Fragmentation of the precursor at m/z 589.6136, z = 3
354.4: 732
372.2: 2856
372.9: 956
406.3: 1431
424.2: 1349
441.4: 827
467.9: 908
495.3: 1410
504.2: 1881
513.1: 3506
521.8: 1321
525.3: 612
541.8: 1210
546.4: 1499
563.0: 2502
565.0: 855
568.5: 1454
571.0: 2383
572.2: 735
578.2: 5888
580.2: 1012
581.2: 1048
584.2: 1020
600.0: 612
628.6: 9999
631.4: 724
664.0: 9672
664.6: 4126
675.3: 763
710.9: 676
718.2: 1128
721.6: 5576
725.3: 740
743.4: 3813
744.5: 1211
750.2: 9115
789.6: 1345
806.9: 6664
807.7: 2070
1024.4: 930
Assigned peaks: none made
Suggested sequence: not identified

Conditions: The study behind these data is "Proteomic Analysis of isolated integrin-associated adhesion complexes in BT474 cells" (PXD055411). Sampled organism(s): Homo sapiens. Data acquired on LTQ FT. Low-resolution MS/MS; allow 0.5 m/z on fragment masses.